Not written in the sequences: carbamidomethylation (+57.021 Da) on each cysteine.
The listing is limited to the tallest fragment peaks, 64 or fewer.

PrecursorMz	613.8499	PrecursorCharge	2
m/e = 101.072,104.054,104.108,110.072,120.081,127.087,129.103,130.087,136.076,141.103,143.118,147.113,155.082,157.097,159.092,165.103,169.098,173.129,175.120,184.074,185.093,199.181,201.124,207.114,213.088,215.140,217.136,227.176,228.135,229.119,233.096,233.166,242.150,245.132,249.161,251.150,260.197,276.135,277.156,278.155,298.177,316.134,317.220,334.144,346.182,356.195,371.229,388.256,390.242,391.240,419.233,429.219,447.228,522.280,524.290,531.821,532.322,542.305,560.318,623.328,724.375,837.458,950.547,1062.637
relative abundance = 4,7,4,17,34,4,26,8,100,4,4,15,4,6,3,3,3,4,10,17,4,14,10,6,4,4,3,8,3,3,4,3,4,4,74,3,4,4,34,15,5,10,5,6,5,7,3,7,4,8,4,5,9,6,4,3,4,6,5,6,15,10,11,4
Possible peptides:
1. YLLLTTMLMK (prob. 0.99)
Modified residues: none
Molecular formula: C57H99N11O14S2
Matched intensity: 65%
Bonds covered: 9 of 9
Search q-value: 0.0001
Protein: COP9 signalosome complex subunit 2 (csn-2, Q7SI58)
Measured neutral mass: 1225.685 Da
Peaks accounted for: 104.054: imm. M, 129.103: y1-H2O, 130.087: y1-NH3, 136.076: imm. Y, 147.113: y1, 199.181: int. LL-CO, 215.140: int. LT, 217.136: int. ML-CO, 227.176: int. LL, 233.096: int. TM, 245.132: int. ML, 249.161: a2, 277.156: b2, 278.155: y2, 316.134: int. TTM-H2O, 334.144: int. TTM, 346.182: int. TML, 390.242: b3, 391.240: y3, 419.233: y7^2, 447.228: int. LTTM, 522.280: y4, 532.322: y9^2, 623.328: y5, 724.375: y6, 837.458: y7, 950.547: y8

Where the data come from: The sample analysed here came from Neurospora crassa. Conditions of this sample: strain: FGSC 2489; genotype: wild type; medium: Vogel's salts, pre-grown on 2% sucrose; treatment: D-xylose; dose: 2 mM; time: 2 minute. The digestion used trypsin. Data were collected on Q Exactive.